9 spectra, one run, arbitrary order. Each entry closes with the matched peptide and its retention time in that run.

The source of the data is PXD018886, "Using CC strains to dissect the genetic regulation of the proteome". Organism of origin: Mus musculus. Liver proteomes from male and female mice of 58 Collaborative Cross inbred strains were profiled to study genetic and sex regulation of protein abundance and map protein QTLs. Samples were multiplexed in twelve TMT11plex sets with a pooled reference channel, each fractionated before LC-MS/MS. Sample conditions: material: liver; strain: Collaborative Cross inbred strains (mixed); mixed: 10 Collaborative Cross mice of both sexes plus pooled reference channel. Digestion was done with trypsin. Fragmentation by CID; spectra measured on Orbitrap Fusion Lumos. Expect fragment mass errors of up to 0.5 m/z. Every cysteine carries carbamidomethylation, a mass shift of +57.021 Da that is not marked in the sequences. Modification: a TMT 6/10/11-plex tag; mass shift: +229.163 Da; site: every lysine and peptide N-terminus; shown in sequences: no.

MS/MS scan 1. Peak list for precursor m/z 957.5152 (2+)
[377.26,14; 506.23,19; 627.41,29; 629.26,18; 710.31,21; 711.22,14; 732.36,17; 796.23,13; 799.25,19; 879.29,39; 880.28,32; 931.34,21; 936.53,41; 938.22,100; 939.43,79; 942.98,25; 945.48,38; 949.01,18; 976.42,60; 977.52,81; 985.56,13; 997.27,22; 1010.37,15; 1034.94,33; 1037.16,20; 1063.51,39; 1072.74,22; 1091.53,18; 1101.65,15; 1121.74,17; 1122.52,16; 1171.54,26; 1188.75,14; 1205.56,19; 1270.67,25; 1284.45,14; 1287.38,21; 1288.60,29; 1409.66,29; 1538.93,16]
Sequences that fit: {"FEGFLDYSVPEILR": 0.99}
Interpreted peaks:
938.22 → b6
976.42 → y8
627.41 → y5
1287.38 → b9
710.31 → b4
506.23 → b2
1091.53 → y9
1101.65 → b7
377.26 → b1
Retention time: 130.6 min

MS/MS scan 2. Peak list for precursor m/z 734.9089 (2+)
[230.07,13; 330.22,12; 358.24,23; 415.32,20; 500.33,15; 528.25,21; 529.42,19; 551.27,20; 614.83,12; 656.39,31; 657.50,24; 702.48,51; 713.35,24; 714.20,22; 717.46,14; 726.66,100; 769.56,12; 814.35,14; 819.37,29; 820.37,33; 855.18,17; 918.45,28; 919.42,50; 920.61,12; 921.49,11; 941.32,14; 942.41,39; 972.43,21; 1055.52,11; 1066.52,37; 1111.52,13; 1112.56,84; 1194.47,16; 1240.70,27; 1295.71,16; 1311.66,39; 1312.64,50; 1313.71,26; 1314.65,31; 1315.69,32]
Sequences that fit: {"QGIQYVFQTR": 0.99}
Interpreted peaks:
656.39 → b4
819.37 → b5
918.45 → b6
358.24 → b1
528.25 → b3
415.32 → b2
551.27 → y4
500.33 → a3
941.32 → y7
1111.52 → y9
330.22 → a1
Retention time: 28.4 min

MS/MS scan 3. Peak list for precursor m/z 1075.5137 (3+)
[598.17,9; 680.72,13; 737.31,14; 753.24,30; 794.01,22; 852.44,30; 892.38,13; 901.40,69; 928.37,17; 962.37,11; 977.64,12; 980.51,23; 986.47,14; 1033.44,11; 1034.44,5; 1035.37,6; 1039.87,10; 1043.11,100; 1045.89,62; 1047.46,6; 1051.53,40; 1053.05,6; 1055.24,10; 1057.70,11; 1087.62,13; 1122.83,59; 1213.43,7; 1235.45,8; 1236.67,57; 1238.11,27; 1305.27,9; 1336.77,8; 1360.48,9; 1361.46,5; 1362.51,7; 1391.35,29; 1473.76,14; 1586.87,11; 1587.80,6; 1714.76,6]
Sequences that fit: {"EEADM(+15.99)AYSAFLLQSSTIAAQVHDGPQEA": 0.99}
Interpreted peaks:
1043.11 → b17-H2O^2
901.40 → b14^2
1122.83 → y11 or b19^2
1236.67 → b21^2
1051.53 → y10
852.44 → y8
753.24 → y7
1391.35 → b24^2
980.51 → y9
794.01 → b12^2
1473.76 → b11
986.47 → b16-H2O^2
892.38 → b6
1087.62 → b18^2
1586.87 → b12
962.37 → y9-H2O
1360.48 → b10 or y26-H2O^2
1305.27 → b22^2
1235.45 → y12
1336.77 → y13
1362.51 → b23^2
1213.43 → b9
1587.80 → b12 13C
1714.76 → b13
Retention time: 96.5 min

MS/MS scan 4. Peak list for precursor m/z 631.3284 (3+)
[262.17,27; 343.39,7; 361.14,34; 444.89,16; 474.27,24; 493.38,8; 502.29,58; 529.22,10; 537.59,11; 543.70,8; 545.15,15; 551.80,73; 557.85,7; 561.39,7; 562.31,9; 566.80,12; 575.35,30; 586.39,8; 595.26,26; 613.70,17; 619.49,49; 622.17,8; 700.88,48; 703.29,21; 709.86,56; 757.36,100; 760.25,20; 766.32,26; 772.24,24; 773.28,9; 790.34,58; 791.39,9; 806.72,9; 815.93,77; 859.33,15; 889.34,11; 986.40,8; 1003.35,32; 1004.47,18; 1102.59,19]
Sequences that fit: {"WESQQDVSQTLVSR": 0.99}
Interpreted peaks:
757.36 → b11-H2O^2
815.93 → b12^2
551.80 → b7^2
502.29 → b6^2 or y9^2
790.34 → y7
709.86 → b10^2
700.88 → b10-H2O^2
361.14 → y3
1003.35 → b6
575.35 → y5
262.17 → y2
766.32 → b11^2
595.26 → b8^2
474.27 → y4
703.29 → y6
760.25 → b4
1102.59 → b7
444.89 → b5^2 or y8^2
859.33 → b13^2
545.15 → b2
566.80 → y10^2
889.34 → y8
791.39 → y7 13C
586.39 → b8-H2O^2
986.40 → b6-NH3
557.85 → y10-H2O^2
Retention time: 22.5 min

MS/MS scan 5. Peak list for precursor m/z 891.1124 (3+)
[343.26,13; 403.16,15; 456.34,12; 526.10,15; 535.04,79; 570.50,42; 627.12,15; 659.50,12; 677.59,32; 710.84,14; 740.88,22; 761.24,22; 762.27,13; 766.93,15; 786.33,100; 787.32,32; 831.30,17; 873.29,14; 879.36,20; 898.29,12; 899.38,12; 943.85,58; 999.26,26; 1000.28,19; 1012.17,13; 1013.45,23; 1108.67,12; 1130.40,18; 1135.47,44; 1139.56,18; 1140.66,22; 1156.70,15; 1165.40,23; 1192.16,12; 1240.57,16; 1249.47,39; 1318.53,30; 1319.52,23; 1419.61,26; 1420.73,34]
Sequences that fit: {"IISGGEPQGALTSTMTHNEDLDR": 0.99}
Interpreted peaks:
786.33 → b6
943.85 → y17^2
1135.47 → b20^2
570.50 → b10^2
1249.47 → b22^2
787.32 → b6 13C
677.59 → b12^2
1318.53 → y11
1419.61 → y12
1319.52 → y11 13C
1013.45 → b18^2
1165.40 → y22^2
761.24 → y6
1139.56 → b10
1130.40 → y9
831.30 → y15^2
1240.57 → b22-NH3^2 or b22-H2O^2
627.12 → b11^2
766.93 → y13^2
403.16 → y3
343.26 → b1
762.27 → y6 13C
456.34 → b2
898.29 → y7
1108.67 → y21^2
Retention time: 40.7 min

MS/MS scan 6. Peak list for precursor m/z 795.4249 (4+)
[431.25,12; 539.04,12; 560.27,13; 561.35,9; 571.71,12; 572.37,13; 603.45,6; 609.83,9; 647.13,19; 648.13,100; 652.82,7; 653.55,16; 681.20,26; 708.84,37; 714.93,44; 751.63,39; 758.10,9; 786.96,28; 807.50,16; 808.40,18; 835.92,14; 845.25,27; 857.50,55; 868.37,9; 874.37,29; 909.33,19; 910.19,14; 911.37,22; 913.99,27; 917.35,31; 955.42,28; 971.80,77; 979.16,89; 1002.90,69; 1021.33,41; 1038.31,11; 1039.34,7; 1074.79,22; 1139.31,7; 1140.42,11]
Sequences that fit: {"LHFEALQHVPVLVLDVTEDFSENAAR": 0.99}
Interpreted peaks:
648.13 → b15^3
857.50 → b13^2
913.99 → b14^2
647.13 → y6
909.33 → y8
807.50 → b12^2
560.27 → y5
431.25 → y4
1038.31 → y9
652.82 → b9^2
1139.31 → y10
1039.34 → y9 13C
603.45 → b8^2
Retention time: 137.3 min

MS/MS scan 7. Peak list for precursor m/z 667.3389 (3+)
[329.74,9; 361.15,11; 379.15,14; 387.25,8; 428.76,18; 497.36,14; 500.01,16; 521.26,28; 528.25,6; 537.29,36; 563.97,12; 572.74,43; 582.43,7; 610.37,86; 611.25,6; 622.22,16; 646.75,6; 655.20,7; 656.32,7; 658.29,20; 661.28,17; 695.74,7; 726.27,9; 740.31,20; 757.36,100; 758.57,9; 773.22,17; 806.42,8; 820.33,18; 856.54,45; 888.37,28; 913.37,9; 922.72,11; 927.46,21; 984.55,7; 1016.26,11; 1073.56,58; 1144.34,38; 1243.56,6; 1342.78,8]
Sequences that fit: {"GPILFVAGQDDHCWR": 0.99}
Interpreted peaks:
757.36 → b5
610.37 → b4
1073.56 → y8
856.54 → b6
572.74 → y9^2
1144.34 → y9
537.29 → y8^2
521.26 → y3
888.37 → y6
927.46 → b7
658.29 → y4
740.31 → b12^2
820.33 → b13^2
428.76 → b6^2
661.28 → prec-H2O^3
773.22 → y5
622.22 → y10^2
497.36 → b3
563.97 → y9-H2O^2
1016.26 → y7
361.15 → y2
913.37 → b14^2
329.74 → y4^2
387.25 → y5^2
1342.78 → b11
582.43 → a4
984.55 → b8
695.74 → y11^2
611.25 → b4 13C
528.25 → y8-H2O^2
1243.56 → y10
Retention time: 50.6 min

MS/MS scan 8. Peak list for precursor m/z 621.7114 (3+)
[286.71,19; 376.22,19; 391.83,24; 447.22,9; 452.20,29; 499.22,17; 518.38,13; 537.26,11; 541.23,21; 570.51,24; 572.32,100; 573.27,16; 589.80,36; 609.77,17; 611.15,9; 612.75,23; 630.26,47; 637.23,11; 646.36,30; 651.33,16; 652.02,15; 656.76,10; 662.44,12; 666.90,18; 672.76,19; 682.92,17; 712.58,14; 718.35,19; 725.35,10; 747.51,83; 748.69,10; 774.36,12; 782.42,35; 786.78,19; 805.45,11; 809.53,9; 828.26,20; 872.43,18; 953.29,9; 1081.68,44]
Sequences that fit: {"LGVMPPEQPLPVK": 0.99}
Interpreted peaks:
572.32 → y3
630.26 → b4
1081.68 → b8
589.80 → b9^2
782.42 → y5
646.36 → b10^2
391.83 → y5^2
541.23 → b8^2
286.71 → y3^2
376.22 → y1
682.92 → y10^2
499.22 → b3
573.27 → y3 13C
Retention time: 74.3 min

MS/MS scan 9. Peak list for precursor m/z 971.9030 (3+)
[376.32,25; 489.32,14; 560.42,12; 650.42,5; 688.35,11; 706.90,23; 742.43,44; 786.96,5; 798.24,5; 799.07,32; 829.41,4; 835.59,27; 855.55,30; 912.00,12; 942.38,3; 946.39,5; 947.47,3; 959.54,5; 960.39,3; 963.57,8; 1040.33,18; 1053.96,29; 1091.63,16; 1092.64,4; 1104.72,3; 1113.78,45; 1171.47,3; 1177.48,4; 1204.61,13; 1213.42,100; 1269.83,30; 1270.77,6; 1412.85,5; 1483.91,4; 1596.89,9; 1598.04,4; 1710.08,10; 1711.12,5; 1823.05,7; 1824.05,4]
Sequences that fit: {"AALSSQQQQQLALLLQQFQALK": 0.99}
Interpreted peaks:
1213.42 → b20^2
1113.78 → b18^2
742.43 → b12^2
799.07 → b13^2
1269.83 → b21^2
855.55 → b14^2
835.59 → y5
376.32 → y1
706.90 → b11^2
1040.33 → b17^2
1091.63 → y7
489.32 → y2
1204.61 → y8
912.00 → b15^2
560.42 → y3
688.35 → y4
1710.08 → b14
1596.89 → b13
963.57 → y6
1823.05 → b15
1711.12 → b14 13C
1092.64 → y7 13C
1598.04 → b13 13C
1483.91 → b12
1824.05 → b15 13C
1177.48 → b19^2
1104.72 → b18-H2O^2
Retention time: 137.7 min